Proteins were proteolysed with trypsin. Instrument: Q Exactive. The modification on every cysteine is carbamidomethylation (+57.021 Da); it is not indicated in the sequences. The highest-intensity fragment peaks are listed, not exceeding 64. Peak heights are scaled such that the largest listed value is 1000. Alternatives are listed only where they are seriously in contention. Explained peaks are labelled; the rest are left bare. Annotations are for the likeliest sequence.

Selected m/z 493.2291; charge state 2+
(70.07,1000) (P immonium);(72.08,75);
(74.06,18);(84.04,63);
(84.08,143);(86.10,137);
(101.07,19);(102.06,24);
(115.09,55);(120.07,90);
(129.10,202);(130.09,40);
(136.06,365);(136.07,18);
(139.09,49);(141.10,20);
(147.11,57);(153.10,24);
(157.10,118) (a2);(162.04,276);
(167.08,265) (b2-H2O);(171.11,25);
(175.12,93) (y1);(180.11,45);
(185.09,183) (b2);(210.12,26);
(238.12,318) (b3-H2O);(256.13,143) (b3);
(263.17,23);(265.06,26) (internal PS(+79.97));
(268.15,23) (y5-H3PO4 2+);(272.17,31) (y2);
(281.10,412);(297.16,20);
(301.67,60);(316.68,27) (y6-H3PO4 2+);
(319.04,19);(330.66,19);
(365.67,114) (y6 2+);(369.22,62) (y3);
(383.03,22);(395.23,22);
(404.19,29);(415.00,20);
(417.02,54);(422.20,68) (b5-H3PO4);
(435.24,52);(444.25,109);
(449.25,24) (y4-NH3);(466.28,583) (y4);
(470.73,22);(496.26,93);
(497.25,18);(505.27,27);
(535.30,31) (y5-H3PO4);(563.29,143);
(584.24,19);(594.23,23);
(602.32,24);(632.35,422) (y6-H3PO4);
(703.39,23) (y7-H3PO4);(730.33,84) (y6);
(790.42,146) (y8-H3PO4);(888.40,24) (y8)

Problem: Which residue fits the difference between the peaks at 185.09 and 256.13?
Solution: The interval measures 71.04 and matches alanine (A), residue mass 71.04.

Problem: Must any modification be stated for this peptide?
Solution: Yes, as follows: phosphorylation on S5.

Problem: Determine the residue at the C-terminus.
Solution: Arginine [R].

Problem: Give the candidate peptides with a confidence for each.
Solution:
  PSAPS(+79.97)PPPR (99%)

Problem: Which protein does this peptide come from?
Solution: LysM and putative peptidoglycan-binding domain-containing protein 2 (LYSMD2, H9FSH5, Macaca mulatta), residues 20 to 28.